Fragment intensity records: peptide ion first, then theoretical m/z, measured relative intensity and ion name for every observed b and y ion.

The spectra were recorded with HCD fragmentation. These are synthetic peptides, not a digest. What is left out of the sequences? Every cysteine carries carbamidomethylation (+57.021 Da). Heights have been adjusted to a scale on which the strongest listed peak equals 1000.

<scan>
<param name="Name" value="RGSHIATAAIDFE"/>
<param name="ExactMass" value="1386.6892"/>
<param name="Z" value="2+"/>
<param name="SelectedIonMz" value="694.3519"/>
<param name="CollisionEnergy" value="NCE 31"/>
<mzs>148.060 295.129 301.162 311.675 362.198 397.717 410.156 433.236 438.221 489.778 523.240 547.291 551.305 620.825 622.342 723.390 794.427 865.464 978.548 1093.575 1240.643</mzs>
<intensities>130 440 20 90 160 520 80 860 90 100 30 1000 140 20 160 100 130 390 250 540 20</intensities>
<ann>"y1" "y2" "b3" "b6++" "b7++" "b8++" "y3" "b9++" "b4" "b10++" "y4" "b11++" "b5" "b12++" "b6" "b7" "b8" "b9" "b10" "b11" "b12"</ann>
</scan>

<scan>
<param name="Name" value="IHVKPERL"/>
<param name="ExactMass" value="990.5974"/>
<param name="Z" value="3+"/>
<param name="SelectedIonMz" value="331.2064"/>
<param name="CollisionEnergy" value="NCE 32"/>
<mzs>132.102 251.150 257.653 288.203 321.700 350.219 371.235 417.246 439.764 514.298 642.393 741.462</mzs>
<intensities>10 160 140 160 30 30 10 220 120 1000 550 280</intensities>
<ann>"y1" "b2" "y4++" "y2" "y5++" "b3" "y6++" "y3" "y7++" "y4" "y5" "y6"</ann>
</scan>

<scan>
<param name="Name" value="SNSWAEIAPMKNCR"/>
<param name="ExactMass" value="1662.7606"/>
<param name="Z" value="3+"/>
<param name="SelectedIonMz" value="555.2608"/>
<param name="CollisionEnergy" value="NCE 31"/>
<mzs>175.119 202.082 289.114 289.147 335.150 354.668 403.194 438.713 449.193 475.194 495.255 559.776 577.287 595.294 688.334 708.328 731.850 745.332 788.357 788.872 805.381 859.394 876.418 989.502 1118.545 1189.582</mzs>
<intensities>110 540 160 20 20 10 560 290 90 30 190 280 140 1000 270 90 450 30 30 20 890 20 380 130 80 60</intensities>
<ann>"y1" "b2" "b3" "y4++" "y2" "y5++" "y6++" "y7++" "y3" "b4" "y8++" "y9++" "y4" "y10++" "y11++" "y5" "y12++" "b13++" "b7" "y13++" "y6" "b8" "y7" "y8" "y9" "y10"</ann>
</scan>

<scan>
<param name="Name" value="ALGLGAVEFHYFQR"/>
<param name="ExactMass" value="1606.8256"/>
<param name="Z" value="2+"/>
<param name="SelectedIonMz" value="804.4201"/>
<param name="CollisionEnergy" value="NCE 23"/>
<mzs>175.119 185.128 242.150 355.234 412.255 450.246 483.293 582.361 598.796 613.309 627.307 683.849 711.404 712.359 750.368 768.902 858.472 897.437 995.531 1026.479 1125.548 1158.594 1196.585 1253.606 1366.690 1423.712 1433.721</mzs>
<intensities>140 80 230 110 70 200 240 140 140 320 460 320 140 1000 300 140 100 440 300 640 400 130 170 570 60 150 160</intensities>
<ann>"y1" "b2" "b3" "b4" "b5" "y3" "b6" "b7" "y9++" "y4" "y10++" "y11++" "b8" "y12++" "y5" "y13++" "b9" "y6" "b10" "y7" "y8" "b11" "y9" "y10" "y11" "y12" "b13"</ann>
</scan>

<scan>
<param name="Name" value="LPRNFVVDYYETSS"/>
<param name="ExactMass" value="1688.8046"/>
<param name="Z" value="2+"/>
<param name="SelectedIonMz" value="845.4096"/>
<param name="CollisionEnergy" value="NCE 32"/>
<mzs>106.050 193.082 294.130 367.245 413.750 423.172 471.264 481.288 552.795 586.235 628.357 634.327 698.848 727.425 826.493 941.520 1104.584 1267.647 1396.690 1497.737</mzs>
<intensities>40 280 140 50 20 40 350 40 110 20 90 30 20 270 350 1000 610 240 270 30</intensities>
<ann>"y1" "y2" "y3" "b3" "b7++" "y4" "b8++" "b4" "b9++" "y5" "b5" "b10++" "b11++" "b6" "b7" "b8" "b9" "b10" "b11" "b12"</ann>
</scan>

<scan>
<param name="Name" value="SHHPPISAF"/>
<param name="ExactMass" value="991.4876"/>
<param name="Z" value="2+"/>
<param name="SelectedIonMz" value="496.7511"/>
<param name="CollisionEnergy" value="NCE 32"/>
<mzs>166.086 225.098 237.123 278.635 324.155 335.177 362.157 378.693 414.212 459.210 534.292 556.263 631.345 669.347 756.379 827.416</mzs>
<intensities>1000 240 260 130 30 180 690 170 80 80 40 50 160 140 90 120</intensities>
<ann>"y1" "b2" "y2" "b5++" "y3" "b6++" "b3" "b7++" "b8++" "b4" "y5" "b5" "y6" "b6" "b7" "b8"</ann>
</scan>

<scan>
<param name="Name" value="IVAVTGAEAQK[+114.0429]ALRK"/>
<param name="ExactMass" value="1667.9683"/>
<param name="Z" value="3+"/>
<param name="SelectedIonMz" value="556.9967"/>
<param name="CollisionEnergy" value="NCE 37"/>
<mzs>147.113 213.160 244.171 284.197 303.214 416.298 464.788 487.335 564.828 593.339 643.862 693.397 728.915 729.473 778.449 857.532 928.569 1057.611 1128.648 1185.670 1286.718 1385.786</mzs>
<intensities>160 830 20 350 250 170 160 390 150 460 1000 210 420 480 60 490 750 640 220 510 530 20</intensities>
<ann>"y1" "b2" "y4++" "b3" "y2" "y3" "y7++" "y4" "y9++" "y10++" "y11++" "y12++" "y13++" "y5" "y14++" "y6" "y7" "y8" "y9" "y10" "y11" "y12"</ann>
</scan>

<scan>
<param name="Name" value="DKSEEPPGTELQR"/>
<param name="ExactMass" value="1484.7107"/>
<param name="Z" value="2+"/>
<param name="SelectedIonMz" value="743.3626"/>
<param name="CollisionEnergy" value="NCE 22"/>
<mzs>175.119 244.129 303.178 331.161 416.262 449.243 460.204 589.246 685.849 703.373 800.426 897.479 941.421 1026.521 1070.464 1155.564 1242.596 1311.606</mzs>
<intensities>30 130 10 40 30 80 80 640 210 20 90 1000 10 110 20 50 150 10</intensities>
<ann>"y1" "b2" "y2" "b3" "y3" "y8++" "b4" "b5" "y12++" "y6" "y7" "y8" "b9" "y9" "b10" "y10" "y11" "b12"</ann>
</scan>

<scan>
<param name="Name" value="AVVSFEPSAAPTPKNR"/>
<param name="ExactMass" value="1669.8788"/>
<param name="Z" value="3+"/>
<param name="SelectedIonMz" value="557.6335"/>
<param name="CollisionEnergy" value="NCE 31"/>
<mzs>171.113 175.119 270.181 289.162 356.709 357.213 392.227 427.746 471.262 514.310 519.788 584.309 615.357 657.844 701.360 712.410 750.894 783.447 854.484 941.516 1038.569 1167.612</mzs>
<intensities>380 20 70 20 30 40 30 40 60 120 1000 110 20 90 250 640 120 180 90 100 420 30</intensities>
<ann>"b2" "y1" "b3" "y2" "y6++" "b4" "y7++" "y8++" "y9++" "y4" "y10++" "y11++" "y5" "y12++" "y13++" "y6" "y14++" "y7" "y8" "y9" "y10" "y11"</ann>
</scan>

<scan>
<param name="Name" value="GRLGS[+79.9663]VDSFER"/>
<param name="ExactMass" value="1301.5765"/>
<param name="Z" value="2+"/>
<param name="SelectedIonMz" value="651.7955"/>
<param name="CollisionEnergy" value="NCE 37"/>
<mzs>175.119 214.130 304.162 384.235 451.230 538.262 653.289 752.357</mzs>
<intensities>760 170 50 70 90 1000 190 110</intensities>
<ann>"y1" "b2" "y2" "b4" "y3" "y4" "y5" "y6"</ann>
</scan>

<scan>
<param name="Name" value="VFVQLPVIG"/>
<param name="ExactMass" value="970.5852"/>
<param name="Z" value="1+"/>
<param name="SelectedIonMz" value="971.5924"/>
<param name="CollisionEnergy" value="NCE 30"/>
<mzs>189.123 247.144 346.213 385.245 474.271 498.329 587.355 684.408 783.476</mzs>
<intensities>170 1000 540 1000 770 250 560 150 120</intensities>
<ann>"y2" "b2" "b3" "y4" "b4" "y5" "b5" "b6" "b7"</ann>
</scan>